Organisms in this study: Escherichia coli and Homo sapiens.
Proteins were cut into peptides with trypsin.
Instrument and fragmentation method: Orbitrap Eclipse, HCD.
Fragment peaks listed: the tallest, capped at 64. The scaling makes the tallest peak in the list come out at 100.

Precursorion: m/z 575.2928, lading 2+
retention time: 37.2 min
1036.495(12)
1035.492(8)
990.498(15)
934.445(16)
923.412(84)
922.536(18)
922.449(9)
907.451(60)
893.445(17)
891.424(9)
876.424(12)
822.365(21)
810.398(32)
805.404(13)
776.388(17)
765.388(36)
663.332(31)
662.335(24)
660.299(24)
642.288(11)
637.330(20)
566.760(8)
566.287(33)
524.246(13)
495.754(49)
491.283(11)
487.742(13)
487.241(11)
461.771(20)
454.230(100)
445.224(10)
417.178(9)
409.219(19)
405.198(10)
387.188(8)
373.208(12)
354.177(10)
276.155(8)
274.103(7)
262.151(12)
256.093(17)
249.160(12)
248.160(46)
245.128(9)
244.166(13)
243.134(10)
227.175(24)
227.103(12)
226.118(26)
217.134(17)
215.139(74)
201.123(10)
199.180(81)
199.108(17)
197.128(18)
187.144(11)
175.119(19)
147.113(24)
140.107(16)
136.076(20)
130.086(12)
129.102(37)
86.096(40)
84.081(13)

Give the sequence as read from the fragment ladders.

The uncharged mass of the precursor at m/z 575.2928 (2+) is 1148.571 Da.

y series, reading in from the C-terminus, initial value water plus a proton (19.018):
y1 147.113: +128.095 = K
y2 276.155: +129.042 = E
y3 405.198: +129.043 = E
y 662.335: +257.137 = possibly E + K, or R + T
y 822.365: +160.030 = C(+57.02)
y 923.412: +101.047 = T
y 1036.495: +113.083 = L/I
Subtracting the last y ion from MH+: 113.08 = L/I

Combined: LLTC(cam)<257.137>EEK. These steps give only the mass of each gap. L = Leu or Ile.

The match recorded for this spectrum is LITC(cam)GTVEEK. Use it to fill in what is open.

The gap of 257.137 is GTV, calculated 257.138.
Its calculated mass is 1148.575 Da, and the precursor gives 1148.571.

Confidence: 98%
Explained peaks:
84.081	Imm-K-NH3
86.096	Imm-L/I
129.102	y1-H2O+
130.086	y1-NH3+
147.113	y1+
199.180	a2+
227.175	b2+
276.155	y2+
387.188	y3-H2O+
405.198	y3+
487.241	y4-NH3+
566.287	prec-H2O++
662.335	y6+
822.365	y7+
923.412	y8+
1036.495	y9+
Apparently also in the isolation window: ELPFGDKDTK (2+), giving b2+ 243.134, y2+ 248.160, y4+ 491.283, y6+ 663.332, y7+ 810.398, y8+ 907.451